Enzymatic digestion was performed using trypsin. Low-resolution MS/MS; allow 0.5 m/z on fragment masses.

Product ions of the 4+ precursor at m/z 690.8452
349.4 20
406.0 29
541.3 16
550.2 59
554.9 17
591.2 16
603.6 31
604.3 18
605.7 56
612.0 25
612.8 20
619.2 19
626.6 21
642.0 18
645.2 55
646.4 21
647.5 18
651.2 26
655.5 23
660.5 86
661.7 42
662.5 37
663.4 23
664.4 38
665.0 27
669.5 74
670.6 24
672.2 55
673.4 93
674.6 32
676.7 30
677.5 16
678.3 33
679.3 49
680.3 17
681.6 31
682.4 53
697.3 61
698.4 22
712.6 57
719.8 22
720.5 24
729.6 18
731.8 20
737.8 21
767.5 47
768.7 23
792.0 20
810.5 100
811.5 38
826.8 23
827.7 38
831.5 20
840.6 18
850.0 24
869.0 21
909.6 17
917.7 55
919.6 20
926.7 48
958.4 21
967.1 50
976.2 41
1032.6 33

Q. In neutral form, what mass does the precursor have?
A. It is 2759.352 Da, since (m/z − 1.00728) × 4 gives that value.

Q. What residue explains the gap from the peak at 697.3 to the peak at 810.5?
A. The difference is 113.2, which corresponds to leucine or isoleucine (L/I), residue mass 113.1.

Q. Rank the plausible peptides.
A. LDTLC(+57.02)DLYETLTITQAVIFC(+57.02)NTR - 0.99

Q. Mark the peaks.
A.
mz,ion
349.4,y5++
406.0,y6++
550.2,y4
554.9,y9++
669.5,b11++
697.3,y5
698.4,y5 13C
712.6,y12++
719.8,b12++
810.5,y6
811.5,y6 13C
831.5,b7
909.6,y7
917.7,b16-H2O++
926.7,b16++
976.2,b17++
1032.6,b18++